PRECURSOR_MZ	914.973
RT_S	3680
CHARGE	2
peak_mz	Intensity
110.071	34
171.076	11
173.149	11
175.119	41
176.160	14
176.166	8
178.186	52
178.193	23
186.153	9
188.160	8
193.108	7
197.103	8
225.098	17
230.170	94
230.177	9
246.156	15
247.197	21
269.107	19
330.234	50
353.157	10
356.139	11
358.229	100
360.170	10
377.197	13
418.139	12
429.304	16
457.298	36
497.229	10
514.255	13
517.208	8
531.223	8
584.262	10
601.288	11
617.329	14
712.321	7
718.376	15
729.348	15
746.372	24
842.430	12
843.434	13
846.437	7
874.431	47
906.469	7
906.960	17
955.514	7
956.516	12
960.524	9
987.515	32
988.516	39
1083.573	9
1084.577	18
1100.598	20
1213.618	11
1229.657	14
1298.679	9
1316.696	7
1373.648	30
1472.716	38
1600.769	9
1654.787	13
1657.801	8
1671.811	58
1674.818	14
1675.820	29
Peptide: [TMT6plex]-QVC[Carbamidomethyl]EQLIQSHMAR (0.99)
Mods: a TMT 6/10/11-plex tag on the N-terminus and carbamidomethylation on C3 | Theoretical neutral mass: 1827.9287 Da | Share of listed intensity explained: 62% | Backbone bonds with an ion: 12 of 12 | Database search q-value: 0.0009 | Source protein: Collagen alpha-1(XIV) chain (COL14A1, Q05707) | Location: 1622-1634 | Neutral mass: 1827.931 Da | Stretches of unproven order: none
Matched peaks: y1 175.119, y2 246.156, y3 377.197, y4 514.255, y5 601.288, y6 729.348, y7 842.430, y8 955.514, y9 1083.573, b1 358.229, b2 457.298, b3 617.329, b4 746.372, b5 874.431, b6 987.515, b7 1100.598, y3-NH3 360.170, y4-NH3 497.229, y5-NH3 584.262, y6-NH3 712.321, a1 330.234, a2 429.304, a4 718.376, a5 846.437, internal SH-CO 197.103, internal SH 225.098, internal HM 269.107, internal QSH 353.157, internal SHM 356.139, internal C[Carbamidomethyl]EQ 418.139, internal VC[Carbamidomethyl]EQ 517.208, internal C[Carbamidomethyl]EQL 531.223, imm. H 110.071, whole tag 230.170, b6 iso1 988.516

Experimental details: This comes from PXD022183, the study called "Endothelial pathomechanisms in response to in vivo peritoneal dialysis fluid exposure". The material is from Homo sapiens. The digesting enzyme was trypsin. Mass spectrometer Q Exactive, fragmentation HCD.